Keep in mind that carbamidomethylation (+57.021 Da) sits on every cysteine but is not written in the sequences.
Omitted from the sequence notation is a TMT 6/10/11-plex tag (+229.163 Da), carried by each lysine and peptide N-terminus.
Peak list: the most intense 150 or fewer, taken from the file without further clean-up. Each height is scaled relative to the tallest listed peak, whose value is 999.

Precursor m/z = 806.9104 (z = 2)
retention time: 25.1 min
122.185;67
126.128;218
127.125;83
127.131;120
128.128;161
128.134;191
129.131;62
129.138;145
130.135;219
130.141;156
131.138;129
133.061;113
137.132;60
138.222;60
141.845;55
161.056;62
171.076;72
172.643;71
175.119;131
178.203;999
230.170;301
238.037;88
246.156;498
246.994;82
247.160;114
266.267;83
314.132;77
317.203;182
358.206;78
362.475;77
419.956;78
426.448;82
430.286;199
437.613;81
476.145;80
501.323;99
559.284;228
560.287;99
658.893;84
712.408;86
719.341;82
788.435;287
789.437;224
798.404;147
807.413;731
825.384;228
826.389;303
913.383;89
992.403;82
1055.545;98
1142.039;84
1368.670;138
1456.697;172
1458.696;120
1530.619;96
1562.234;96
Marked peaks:
175.12 → y1 +R
246.16 → y2 +A
559.28 → y5 +PTD
825.38 → y7 +HE
317.20 → b1 +S
430.29 → b2 +I
501.32 → b3 +A
788.44 → b6 +ATD
798.40 → precursor-NH3++
314.13 → int PTD
230.17 → cleaved tag
126.13 → tag reporter
127.13 → tag reporter
127.13 → tag reporter
128.13 → tag reporter
128.13 → tag reporter
129.13 → tag reporter
129.14 → tag reporter
130.14 → tag reporter
130.14 → tag reporter
131.14 → tag reporter
247.16 → y2 13C
560.29 → y5 13C
789.44 → b6 13C
Peptide candidates:
1) SIAATDHEPTDAR (99%)
Chemical formula: C64[13C]4H110N19[15N]O25
Monoisotopic mass: 1611.8056 Da
Mass error: +0.4 ppm
Share of listed intensity explained: 49%
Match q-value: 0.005
Species: Mus musculus
Measured neutral mass: 1611.806 Da

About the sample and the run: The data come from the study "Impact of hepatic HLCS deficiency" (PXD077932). In terms of species, the sample is from Mus musculus. Sample conditions: run type: fraction series; material: liver; genotype: Hlcs floxed; time: 24 h fasted; tmt mix: eGFP-injected control and iCre-injected Hlcs liver knockout; fraction: 7. Proteins were digested with trypsin. For these measurements the instrument was Orbitrap Fusion Lumos and fragmentation was done by HCD.